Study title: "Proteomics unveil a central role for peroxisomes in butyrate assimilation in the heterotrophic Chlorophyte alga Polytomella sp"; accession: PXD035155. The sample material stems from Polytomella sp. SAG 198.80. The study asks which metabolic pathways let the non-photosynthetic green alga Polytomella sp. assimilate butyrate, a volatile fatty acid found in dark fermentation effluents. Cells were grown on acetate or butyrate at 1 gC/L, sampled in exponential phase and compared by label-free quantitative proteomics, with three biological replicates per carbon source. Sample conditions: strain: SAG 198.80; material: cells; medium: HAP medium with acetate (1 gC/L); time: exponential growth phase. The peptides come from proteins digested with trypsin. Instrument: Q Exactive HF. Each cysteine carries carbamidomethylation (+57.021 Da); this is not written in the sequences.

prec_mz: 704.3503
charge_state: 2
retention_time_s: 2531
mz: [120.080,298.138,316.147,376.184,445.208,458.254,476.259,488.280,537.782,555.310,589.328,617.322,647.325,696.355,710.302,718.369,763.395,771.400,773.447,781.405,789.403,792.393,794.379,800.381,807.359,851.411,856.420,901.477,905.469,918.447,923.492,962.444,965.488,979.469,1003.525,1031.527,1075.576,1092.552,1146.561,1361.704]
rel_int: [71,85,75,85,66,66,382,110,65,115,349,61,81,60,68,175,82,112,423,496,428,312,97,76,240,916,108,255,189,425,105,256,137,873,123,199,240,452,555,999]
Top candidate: DSIIQGFQWGTR, probability 90%
Calculated mass: 1406.6943 Da | Precursor mass error: -5.8 ppm | Intensity explained: 30% | Observed mass: 1406.686 Da
Peak identities:
mz,ion
120.080,imm F
298.138,b3-H2O
316.147,b3
537.782,y9-H2O++
647.325,y5
794.379,y6
851.411,y7
962.444,y8-NH3
979.469,y8
1092.552,y9